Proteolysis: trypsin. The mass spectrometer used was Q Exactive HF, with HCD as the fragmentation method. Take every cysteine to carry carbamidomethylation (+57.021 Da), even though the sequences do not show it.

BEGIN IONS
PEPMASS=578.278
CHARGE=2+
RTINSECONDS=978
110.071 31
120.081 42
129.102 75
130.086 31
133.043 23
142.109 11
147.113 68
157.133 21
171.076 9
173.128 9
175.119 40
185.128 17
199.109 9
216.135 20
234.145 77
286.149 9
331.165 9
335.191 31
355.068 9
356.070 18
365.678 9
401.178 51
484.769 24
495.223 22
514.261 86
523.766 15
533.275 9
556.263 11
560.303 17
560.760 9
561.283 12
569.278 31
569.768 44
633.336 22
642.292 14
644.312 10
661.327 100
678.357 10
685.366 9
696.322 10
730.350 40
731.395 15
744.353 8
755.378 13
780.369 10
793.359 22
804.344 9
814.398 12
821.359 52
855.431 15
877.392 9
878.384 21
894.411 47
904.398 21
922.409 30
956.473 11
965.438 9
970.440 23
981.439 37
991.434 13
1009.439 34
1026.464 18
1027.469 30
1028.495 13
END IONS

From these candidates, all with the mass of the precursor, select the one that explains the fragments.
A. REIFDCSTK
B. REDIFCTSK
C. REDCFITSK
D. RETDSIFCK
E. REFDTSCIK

Answer: B, REDIFCTSK.

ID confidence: confident
Labelled peaks:
- 120.081: imm(F)
- 129.102: y1-H2O
- 130.086: y1-NH3
- 133.043: imm(C(cam))
- 147.113: y1
- 216.135: y2-H2O
- 234.145: y2
- 286.149: b2
- 331.165: b5++
- 335.191: y3
- 401.178: b3
- 495.223: y4
- 514.261: b4
- 569.278: parent-H2O++
- 569.768: parent-NH3++
- 633.336: a5
- 642.292: y5
- 644.312: b5-NH3
- 661.327: b5
- 755.378: y6
- 804.344: b6-NH3
- 821.359: b6
- 894.411: a7
- 904.398: b7-H2O
- 922.409: b7
- 981.439: y8-H2O
- 991.434: b8-H2O
- 1009.439: b8